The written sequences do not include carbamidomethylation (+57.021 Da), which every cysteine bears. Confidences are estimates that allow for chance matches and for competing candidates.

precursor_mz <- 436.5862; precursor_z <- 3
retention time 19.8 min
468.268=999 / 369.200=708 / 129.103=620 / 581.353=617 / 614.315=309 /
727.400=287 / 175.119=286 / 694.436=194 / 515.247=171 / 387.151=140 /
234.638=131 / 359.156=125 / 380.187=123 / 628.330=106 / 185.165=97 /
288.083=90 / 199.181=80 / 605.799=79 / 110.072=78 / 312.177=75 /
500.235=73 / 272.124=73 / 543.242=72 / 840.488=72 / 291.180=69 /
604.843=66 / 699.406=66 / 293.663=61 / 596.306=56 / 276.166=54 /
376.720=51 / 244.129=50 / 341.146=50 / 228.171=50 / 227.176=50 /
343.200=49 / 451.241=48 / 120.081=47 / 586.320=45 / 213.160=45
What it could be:
1) VKDDGVIIVGHR | confident, 99%
PTMs: none
Formula: C57H98N18O17
Precursor mass error: +0.8 ppm
Explained intensity: 79%
Bonds covered: 10 of 11
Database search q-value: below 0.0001
Protein: Glutamate/aspartate ABC transporter substrate-binding protein (GPY51_11870, A0A6L9JJC4)
Peak assignments: {"y1": 175.119, "y2": 312.177, "y3": 369.200, "y4": 468.268, "y4++": 234.638, "y5": 581.353, "y5++": 291.180, "y6": 694.436, "y11++": 604.843, "b2": 228.171, "b3": 343.200, "b5": 515.247, "b6": 614.315, "b7": 727.400, "b8": 840.488, "y4-NH3": 451.241, "b6-H2O": 596.306, "a6": 586.320, "a7": 699.406, "internal-VI-CO": 185.165, "internal-II-CO": 199.181, "internal-VI": 213.160, "internal-II": 227.176, "internal-KD": 244.129, "internal-DGV": 272.124, "internal-DDG": 288.083, "internal-KDD": 359.156, "internal-DDGV": 387.151, "H immonium": 110.072}

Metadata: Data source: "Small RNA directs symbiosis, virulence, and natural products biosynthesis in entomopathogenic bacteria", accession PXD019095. Sample source (organism): Photorhabdus laumondii. Protein digestion was performed with trypsin. The peptides were measured on Q Exactive.